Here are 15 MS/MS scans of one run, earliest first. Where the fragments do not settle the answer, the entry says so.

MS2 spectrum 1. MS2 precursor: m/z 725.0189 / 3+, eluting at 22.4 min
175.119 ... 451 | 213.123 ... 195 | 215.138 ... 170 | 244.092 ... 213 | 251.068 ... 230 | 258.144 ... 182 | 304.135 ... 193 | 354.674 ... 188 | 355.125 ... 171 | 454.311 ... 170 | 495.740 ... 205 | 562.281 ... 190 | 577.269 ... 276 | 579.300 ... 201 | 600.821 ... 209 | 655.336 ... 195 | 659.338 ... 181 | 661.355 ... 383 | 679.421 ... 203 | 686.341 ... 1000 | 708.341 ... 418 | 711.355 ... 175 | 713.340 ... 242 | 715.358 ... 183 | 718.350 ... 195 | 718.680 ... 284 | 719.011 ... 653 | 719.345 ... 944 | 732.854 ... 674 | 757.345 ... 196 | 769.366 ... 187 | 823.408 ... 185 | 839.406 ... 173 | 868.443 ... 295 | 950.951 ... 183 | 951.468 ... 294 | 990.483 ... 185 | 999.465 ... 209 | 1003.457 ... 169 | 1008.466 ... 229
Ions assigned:
175.119 y(1)
732.854 y(11) 2+
950.951 y(15) 2+
686.341 y(16) 3+
579.300 b(5)
708.341 b(6)
354.674 b(6) 2+
495.740 b(9) 2+
577.269 b(10) 2+
999.465 b(16) 2+
711.355 y(5)-NH3
718.680 prec-H2O 3+
719.011 prec-NH3 3+
719.345 prec-NH3 3+ iso1
Suggested sequence: DRGLHEPANYYQAYYRR isolated at M+1
Assignment confidence: 0.90
Next best: -

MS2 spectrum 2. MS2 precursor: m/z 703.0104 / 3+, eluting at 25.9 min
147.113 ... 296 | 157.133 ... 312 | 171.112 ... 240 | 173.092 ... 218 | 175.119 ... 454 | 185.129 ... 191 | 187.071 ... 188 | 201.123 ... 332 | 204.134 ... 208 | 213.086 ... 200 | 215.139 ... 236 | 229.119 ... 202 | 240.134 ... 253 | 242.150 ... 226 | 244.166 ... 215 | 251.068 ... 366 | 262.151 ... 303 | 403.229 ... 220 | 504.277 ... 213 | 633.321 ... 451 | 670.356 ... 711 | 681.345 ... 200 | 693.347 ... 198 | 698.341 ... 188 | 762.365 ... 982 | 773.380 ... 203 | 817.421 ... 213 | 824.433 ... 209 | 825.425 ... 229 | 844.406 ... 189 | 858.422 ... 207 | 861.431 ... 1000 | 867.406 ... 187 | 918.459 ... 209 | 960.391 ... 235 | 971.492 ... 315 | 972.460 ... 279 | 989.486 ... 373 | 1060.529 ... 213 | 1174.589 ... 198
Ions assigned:
175.119 y(1)
262.151 y(2)
504.277 y(4)
633.321 y(5)
762.365 y(6)
861.431 y(7)
989.486 y(8)
1060.529 y(9)
242.150 b(2)
844.406 y(7)-NH3
972.460 y(8)-NH3
173.092 internal-TA
201.123 internal-VE-CO
229.119 internal-VE
Suggested sequence: LQKEMETANAQVEELESR isolated at M+2
Assignment confidence: 0.95
Next best: -

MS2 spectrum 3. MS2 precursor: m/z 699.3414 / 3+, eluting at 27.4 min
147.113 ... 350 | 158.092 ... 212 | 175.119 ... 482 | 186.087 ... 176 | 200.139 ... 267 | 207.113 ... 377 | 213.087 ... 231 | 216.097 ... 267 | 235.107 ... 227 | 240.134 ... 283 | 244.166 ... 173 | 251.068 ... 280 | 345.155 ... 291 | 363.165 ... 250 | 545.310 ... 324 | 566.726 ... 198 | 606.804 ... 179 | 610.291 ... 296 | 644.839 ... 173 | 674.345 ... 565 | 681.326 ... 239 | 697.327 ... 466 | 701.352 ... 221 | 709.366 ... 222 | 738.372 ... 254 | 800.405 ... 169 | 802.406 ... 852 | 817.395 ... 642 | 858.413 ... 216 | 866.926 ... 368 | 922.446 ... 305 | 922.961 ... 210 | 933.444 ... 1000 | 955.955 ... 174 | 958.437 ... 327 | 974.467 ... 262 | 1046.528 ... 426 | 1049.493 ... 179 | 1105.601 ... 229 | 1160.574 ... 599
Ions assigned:
175.119 y(1)
545.310 y(4)
674.345 y(5)
802.406 y(6)
933.444 y(7)
1046.528 y(8)
1160.574 y(9)
644.839 y(10) 2+
709.366 y(11) 2+
817.395 y(13) 2+
866.926 y(14) 2+
974.467 y(16) 2+
235.107 b(2)
363.165 b(3)
1049.493 b(9)
158.092 y(1)-NH3
858.413 y(14)-NH3 2+
922.446 y(15)-NH3 2+
345.155 b(3)-H2O
207.113 a(2)
216.097 internal-SQ
Suggested sequence: FSQVSEEKNIMQEQLER isolated at M+1
Assignment confidence: 0.99
Next best: -

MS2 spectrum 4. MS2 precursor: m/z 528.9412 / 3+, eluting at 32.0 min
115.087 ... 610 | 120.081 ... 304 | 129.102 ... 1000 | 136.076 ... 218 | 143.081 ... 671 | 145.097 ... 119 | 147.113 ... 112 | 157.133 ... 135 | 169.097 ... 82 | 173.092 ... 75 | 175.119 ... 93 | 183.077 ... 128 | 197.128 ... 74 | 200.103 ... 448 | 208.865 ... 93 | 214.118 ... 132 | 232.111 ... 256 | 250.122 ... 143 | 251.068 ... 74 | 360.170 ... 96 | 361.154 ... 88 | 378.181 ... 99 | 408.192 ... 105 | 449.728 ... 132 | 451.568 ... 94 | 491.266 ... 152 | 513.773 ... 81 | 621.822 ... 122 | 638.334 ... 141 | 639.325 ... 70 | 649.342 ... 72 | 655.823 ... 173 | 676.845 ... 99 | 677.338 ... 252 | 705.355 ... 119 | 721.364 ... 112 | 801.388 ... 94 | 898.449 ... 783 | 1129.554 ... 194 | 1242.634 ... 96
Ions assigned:
147.113 y(1)
250.122 y(2)
378.181 y(3)
491.266 y(4)
638.334 y(5)
898.449 y(7)
449.728 y(7) 2+
513.773 y(8) 2+
1129.554 y(9)
1242.634 y(10)
621.822 y(10) 2+
721.364 y(12) 2+
143.081 b(2)
214.118 b(3)
129.102 y(1)-H2O
232.111 y(2)-H2O
360.170 y(3)-H2O
361.154 y(3)-NH3
677.338 y(11)-NH3 2+
115.087 a(2)
200.103 internal-AQ
408.192 internal-PYF
120.081 immonium F
136.076 immonium Y
Suggested sequence: AAAQICKPYFLQCK isolated at M+1
Assignment confidence: 0.90
Next best: -

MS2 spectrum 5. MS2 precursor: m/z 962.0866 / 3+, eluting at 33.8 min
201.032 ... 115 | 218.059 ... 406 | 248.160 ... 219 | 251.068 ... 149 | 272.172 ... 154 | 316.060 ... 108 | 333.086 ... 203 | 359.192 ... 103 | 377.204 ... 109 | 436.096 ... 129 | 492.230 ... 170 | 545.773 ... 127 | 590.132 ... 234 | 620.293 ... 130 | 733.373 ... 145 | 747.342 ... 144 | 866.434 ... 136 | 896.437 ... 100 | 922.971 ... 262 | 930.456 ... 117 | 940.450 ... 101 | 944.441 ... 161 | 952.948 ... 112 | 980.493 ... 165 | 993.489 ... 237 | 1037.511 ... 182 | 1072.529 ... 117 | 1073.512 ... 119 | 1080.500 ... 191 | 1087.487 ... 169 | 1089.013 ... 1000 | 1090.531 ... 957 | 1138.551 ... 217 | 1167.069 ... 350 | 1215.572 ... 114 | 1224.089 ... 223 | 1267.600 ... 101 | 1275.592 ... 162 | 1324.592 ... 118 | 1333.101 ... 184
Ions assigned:
248.160 y(2)
377.204 y(3)
492.230 y(4)
620.293 y(5)
733.373 y(6)
896.437 y(7)
993.489 y(8)
1090.531 y(9)
545.773 y(9) 2+
866.434 y(14) 2+
922.971 y(15) 2+
980.493 y(16) 2+
1037.511 y(17) 2+
1089.013 y(18) 2+
1138.551 y(19) 2+
1167.069 y(20) 2+
1224.089 y(21) 2+
1275.592 y(22) 2+
1333.101 y(23) 2+
218.059 b(2)
333.086 b(3)
436.096 b(4)
359.192 y(3)-H2O
1072.529 y(9)-H2O
1073.512 y(9)-NH3
1080.500 y(18)-NH3 2+
1215.572 y(21)-NH3 2+
1324.592 y(23)-NH3 2+
201.032 b(2)-NH3
316.060 b(3)-NH3
590.132 b(6)-NH3
Suggested sequence: NCDCNGVCNDLNEERLPPYLQDETK isolated at M+2
Assignment confidence: 0.90
Next best: -

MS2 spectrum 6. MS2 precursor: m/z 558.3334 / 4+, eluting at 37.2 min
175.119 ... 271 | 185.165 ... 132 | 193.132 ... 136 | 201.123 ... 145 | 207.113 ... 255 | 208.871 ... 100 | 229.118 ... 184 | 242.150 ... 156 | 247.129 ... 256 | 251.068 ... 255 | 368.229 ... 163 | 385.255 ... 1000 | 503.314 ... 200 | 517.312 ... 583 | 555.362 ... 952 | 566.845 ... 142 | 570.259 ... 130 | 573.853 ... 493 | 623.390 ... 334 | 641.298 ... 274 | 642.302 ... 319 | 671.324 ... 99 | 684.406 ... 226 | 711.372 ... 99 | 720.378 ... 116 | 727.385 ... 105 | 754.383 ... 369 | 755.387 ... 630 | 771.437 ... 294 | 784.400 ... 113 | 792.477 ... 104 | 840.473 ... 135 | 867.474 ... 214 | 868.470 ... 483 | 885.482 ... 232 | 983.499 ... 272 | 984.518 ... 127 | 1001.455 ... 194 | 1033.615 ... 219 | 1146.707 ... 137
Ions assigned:
175.119 y(1)
385.255 y(3)
193.132 y(3) 2+
555.362 y(5)
684.406 y(6)
771.437 y(7)
885.482 y(8)
242.150 b(2)
1033.615 b(10)
517.312 b(10) 2+
1146.707 b(11)
573.853 b(11) 2+
623.390 b(12) 2+
368.229 y(3)-NH3
867.474 y(8)-H2O
868.470 y(8)-H2O iso1
Suggested sequence: IQSHKGVLGIIVVNSEGIPIR isolated at M+1
Assignment confidence: 0.99
Next best: -

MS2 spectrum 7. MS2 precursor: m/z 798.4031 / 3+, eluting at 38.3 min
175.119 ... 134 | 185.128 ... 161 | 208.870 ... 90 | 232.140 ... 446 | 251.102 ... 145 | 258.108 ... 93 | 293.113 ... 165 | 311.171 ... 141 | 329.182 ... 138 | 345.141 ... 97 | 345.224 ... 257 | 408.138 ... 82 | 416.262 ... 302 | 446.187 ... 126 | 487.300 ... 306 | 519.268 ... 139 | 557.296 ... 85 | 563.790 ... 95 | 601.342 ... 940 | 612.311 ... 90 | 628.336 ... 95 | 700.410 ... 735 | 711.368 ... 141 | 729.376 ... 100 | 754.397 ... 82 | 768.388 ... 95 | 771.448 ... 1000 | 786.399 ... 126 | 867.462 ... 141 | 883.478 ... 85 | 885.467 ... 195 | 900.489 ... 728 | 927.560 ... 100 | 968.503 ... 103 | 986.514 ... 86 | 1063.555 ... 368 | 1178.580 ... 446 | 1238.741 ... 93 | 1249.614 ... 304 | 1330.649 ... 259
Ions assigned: none
Suggested sequence: no peptide assigned

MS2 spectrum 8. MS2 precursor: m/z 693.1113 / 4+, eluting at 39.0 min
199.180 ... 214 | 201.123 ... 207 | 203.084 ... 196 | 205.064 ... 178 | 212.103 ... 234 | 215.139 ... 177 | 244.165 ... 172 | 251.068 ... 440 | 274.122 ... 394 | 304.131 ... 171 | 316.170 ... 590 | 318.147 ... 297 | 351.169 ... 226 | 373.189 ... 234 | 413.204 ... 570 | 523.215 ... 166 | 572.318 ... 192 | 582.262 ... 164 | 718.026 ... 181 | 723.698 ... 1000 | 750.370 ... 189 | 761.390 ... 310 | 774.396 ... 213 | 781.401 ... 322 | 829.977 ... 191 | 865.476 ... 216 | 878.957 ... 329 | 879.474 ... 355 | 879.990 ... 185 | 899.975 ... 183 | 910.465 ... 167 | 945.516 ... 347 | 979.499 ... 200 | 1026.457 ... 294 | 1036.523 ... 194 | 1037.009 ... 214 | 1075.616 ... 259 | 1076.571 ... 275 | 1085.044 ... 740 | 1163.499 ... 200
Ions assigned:
351.169 y(3)
523.215 y(5)
1026.457 y(9)
1163.499 y(10)
582.262 y(10) 2+
878.957 y(16) 2+
979.499 y(18) 2+
1036.523 y(19) 2+
1085.044 y(20) 2+
723.698 y(20) 3+
761.390 y(21) 3+
274.122 b(3)
373.189 b(4)
316.170 internal-CVL
Suggested sequence: AVCVLLPNNSPVKGVIHFEQVGDTCK isolated at M+2
Assignment confidence: 0.80
Next best: AVCVLLPN[+0.9840]NSPVKGVIHFEQVGDTCK isolated at M+1 (confidence 0.10); something unlisted (confidence 0.10)

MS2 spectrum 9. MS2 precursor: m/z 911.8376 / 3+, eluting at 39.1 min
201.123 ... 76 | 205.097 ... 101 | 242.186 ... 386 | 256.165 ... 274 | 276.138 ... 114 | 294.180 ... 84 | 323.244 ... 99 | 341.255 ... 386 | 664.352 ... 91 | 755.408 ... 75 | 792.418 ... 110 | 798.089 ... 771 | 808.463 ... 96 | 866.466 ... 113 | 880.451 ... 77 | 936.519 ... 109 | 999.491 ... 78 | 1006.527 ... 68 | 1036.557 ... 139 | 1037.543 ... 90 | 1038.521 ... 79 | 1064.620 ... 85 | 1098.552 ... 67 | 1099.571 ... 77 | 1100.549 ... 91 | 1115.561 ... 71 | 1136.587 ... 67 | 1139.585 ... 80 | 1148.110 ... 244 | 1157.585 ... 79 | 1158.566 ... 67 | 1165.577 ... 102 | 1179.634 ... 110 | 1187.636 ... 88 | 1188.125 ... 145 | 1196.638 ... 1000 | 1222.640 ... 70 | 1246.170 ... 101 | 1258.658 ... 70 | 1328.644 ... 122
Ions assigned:
294.180 y(2)
808.463 y(7)
936.519 y(8)
1064.620 y(9)
1179.634 y(10)
1006.527 y(17) 2+
1099.571 y(19) 2+
1148.110 y(20) 2+
1196.638 y(21) 2+
798.089 y(21) 3+
1246.170 y(22) 2+
242.186 b(2)
341.255 b(3)
1139.585 y(20)-NH3 2+
1187.636 y(21)-H2O 2+
1188.125 y(21)-NH3 2+
323.244 b(3)-H2O
Suggested sequence: LKVPPSVNQFTQTLDKQTATQLFK isolated at M+1
Assignment confidence: 0.90
Next best: -

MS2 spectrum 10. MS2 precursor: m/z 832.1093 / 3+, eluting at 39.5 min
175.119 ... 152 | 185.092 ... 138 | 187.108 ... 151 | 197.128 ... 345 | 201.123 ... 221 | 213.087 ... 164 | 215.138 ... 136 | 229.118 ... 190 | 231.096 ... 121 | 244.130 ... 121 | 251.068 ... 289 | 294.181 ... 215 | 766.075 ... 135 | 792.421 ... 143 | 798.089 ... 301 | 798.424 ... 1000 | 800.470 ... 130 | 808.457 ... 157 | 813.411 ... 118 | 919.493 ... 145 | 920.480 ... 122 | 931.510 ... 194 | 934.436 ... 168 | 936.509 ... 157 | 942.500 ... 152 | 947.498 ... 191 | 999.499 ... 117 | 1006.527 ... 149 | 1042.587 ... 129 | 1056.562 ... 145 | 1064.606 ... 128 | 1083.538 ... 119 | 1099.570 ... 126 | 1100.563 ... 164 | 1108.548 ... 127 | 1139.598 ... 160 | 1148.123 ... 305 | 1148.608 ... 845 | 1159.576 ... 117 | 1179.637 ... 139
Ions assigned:
808.457 y(7)
936.509 y(8)
1064.606 y(9)
1179.637 y(10)
1056.562 y(18) 2+
1148.608 y(20) 2+
197.128 b(2)
294.181 b(3)
919.493 y(8)-NH3
1139.598 y(20)-H2O 2+
Suggested sequence: VPPSVN(deam)QFTQTLDKQTATQLFK isolated at M+2
Assignment confidence: 0.45
Next best: VPPSVNQFTQTLDKQTATQLFK isolated at M+3 (confidence 0.20); VPPSVNQ(deam)FTQTLDKQTATQLFK isolated at M+2 (confidence 0.10); VPPSVNQFTQ(deam)TLDKQTATQLFK isolated at M+2 (confidence 0.10)

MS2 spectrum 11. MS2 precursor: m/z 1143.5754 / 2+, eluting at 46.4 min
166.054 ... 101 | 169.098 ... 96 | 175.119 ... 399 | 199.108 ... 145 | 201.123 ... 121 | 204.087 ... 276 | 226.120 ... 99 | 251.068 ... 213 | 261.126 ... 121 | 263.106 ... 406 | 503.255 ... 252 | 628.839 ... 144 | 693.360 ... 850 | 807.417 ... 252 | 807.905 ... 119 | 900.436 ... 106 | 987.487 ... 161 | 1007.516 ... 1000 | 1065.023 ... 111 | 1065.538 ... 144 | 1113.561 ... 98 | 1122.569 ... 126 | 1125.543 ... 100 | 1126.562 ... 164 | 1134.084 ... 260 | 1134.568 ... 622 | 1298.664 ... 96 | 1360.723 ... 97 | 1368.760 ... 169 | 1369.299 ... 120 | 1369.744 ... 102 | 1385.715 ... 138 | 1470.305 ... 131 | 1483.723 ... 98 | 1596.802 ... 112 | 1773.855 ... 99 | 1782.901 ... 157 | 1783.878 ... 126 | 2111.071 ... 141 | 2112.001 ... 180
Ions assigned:
175.119 y(1)
503.255 y(4)
987.487 y(8)
628.839 y(10) 2+
1385.715 y(11)
693.360 y(11) 2+
807.417 y(13) 2+
1007.516 y(17) 2+
1065.023 y(18) 2+
900.436 b(9)
1298.664 b(12)
1782.901 b(16)
1126.562 y(9)-NH3
1483.723 y(12)-NH3
1596.802 y(13)-NH3
2112.001 y(18)-NH3
1134.568 prec-NH3 2+
Suggested sequence: VGDIASELDELRNQLEQAER isolated at M+1
Assignment confidence: 0.90
Next best: -

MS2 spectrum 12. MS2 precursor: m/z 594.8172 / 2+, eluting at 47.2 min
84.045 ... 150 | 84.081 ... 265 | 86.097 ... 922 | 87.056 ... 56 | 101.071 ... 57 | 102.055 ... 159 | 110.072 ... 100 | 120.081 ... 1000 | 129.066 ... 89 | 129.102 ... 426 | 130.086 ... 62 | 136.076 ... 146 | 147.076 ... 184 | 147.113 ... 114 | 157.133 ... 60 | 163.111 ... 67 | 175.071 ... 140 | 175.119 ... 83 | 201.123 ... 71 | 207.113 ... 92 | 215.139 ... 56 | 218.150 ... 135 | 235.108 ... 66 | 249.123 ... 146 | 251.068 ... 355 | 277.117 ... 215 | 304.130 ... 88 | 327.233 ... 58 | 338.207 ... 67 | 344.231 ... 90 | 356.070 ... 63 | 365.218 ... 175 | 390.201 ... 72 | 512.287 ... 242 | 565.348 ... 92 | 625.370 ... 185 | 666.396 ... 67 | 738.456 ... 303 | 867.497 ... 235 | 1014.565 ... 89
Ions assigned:
147.113 y(1)
218.150 y(2)
365.218 y(3)
512.287 y(4)
625.370 y(5)
738.456 y(6)
867.497 y(7)
1014.565 y(8)
175.071 b(2)
129.102 y(1)-H2O
130.086 y(1)-NH3
201.123 y(2)-NH3
304.130 b(3)-H2O
147.076 a(2)
207.113 internal-SF-CO
235.108 internal-SF
249.123 internal-FE-CO
277.117 internal-FE
390.201 internal-FEL
84.045 immonium E-H2O
84.081 immonium K-NH3
86.097 immonium L/I
102.055 immonium E
120.081 immonium F
Suggested sequence: SSFELIFFAK
Assignment confidence: 0.99
Next best: -

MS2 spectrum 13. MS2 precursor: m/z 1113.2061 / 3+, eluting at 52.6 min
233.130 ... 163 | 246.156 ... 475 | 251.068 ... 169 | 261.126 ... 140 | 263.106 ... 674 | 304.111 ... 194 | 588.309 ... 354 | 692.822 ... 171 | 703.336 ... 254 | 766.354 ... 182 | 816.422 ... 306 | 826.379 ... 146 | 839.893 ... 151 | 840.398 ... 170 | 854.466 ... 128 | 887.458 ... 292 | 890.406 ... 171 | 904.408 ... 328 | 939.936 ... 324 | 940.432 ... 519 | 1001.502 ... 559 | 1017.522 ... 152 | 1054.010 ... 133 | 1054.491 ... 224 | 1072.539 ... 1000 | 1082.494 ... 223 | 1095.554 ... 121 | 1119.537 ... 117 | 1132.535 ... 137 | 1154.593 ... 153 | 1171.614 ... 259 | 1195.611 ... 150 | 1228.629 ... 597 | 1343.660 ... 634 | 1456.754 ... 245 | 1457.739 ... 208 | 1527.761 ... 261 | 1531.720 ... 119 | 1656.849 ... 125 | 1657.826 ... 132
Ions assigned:
246.156 y(2)
588.309 y(5)
703.336 y(6)
816.422 y(7)
887.458 y(8)
1001.502 y(9)
1072.539 y(10)
1171.614 y(11)
1228.629 y(12)
1343.660 y(13)
1456.754 y(14)
1527.761 y(15)
1656.849 y(16)
854.466 b(8)
1017.522 b(9)
1154.593 b(10)
692.822 b(12) 2+
1531.720 b(13)
766.354 b(13) 2+
839.893 b(14) 2+
904.408 b(15) 2+
939.936 b(16) 2+
1082.494 b(19) 2+
840.398 b(14) 2+ iso1
940.432 b(16) 2+ iso1
Suggested sequence: VGPETEKIYHDDFFEALDGVANALDNIDAR isolated at M+3
Assignment confidence: 0.99
Next best: -

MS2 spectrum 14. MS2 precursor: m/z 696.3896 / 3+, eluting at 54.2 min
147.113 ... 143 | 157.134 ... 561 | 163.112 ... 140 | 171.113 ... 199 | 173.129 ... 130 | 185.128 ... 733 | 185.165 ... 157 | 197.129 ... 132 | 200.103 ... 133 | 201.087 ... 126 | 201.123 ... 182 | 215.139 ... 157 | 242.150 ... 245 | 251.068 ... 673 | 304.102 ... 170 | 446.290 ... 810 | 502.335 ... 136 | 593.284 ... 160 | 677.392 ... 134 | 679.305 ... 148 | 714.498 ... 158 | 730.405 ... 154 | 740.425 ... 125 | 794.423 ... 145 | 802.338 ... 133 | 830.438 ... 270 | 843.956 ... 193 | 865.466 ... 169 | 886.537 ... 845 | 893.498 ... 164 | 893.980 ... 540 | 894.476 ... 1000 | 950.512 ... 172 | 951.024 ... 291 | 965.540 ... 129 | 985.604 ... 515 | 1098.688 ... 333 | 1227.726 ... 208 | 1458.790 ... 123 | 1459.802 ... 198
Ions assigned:
147.113 y(1)
502.335 y(4)
714.498 y(6)
886.537 y(8)
985.604 y(9)
1098.688 y(10)
1227.726 y(11)
1458.790 y(13)
794.423 y(14) 2+
865.466 y(16) 2+
893.980 y(17) 2+
950.512 y(18) 2+
185.128 b(2)
157.134 a(2)
171.113 internal-IG
200.103 internal-GAA
201.087 internal-AE
242.150 internal-AIG
894.476 y(17) 2+ iso1
1459.802 y(13) iso1
Suggested sequence: LAIGAAECQELVGDVLNKLK isolated at M+3
Assignment confidence: 0.90
Next best: -

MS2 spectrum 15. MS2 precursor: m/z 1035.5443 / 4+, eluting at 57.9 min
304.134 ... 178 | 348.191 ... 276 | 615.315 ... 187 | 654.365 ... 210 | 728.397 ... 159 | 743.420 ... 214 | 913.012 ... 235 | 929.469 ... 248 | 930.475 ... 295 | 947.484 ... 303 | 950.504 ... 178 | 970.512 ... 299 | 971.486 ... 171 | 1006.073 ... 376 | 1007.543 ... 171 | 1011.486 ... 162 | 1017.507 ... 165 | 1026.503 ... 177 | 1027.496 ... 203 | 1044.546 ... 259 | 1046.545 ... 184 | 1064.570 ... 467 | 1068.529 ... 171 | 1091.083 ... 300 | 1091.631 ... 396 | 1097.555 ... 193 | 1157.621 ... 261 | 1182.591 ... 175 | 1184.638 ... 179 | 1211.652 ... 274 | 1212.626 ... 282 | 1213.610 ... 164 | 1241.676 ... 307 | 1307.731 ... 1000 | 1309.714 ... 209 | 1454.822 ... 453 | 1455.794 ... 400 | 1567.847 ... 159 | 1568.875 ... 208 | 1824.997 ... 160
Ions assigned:
1307.731 y(11)
654.365 y(11) 2+
1454.822 y(12)
1824.997 y(16)
913.012 y(16) 2+
1006.073 y(18) 2+
970.512 y(28) 3+
348.191 b(3)
947.484 b(9)
1044.546 b(10)
1157.621 b(11)
615.315 b(6)-NH3
728.397 b(7)-NH3
929.469 b(9)-H2O
930.475 b(9)-NH3
1027.496 b(10)-NH3
1211.652 b(12)-NH3
Suggested sequence: IAYLNGLDSPIAGADGQNDAGLSVGSLLFPLFSKYQTVPK isolated at M+2
Assignment confidence: 0.40
Next best: IAYLNGLDSPIAGADGQN(deam)DAGLSVGSLLFPLFSKYQTVPK isolated at M+1 (confidence 0.15); something unlisted (confidence 0.45)

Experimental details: The sample material stems from Pocillopora acuta. The sample: material: whole larvae (pool of 10); time: planula larva. Proteolysis was carried out with trypsin. Acquisition: HCD on Q Exactive HF.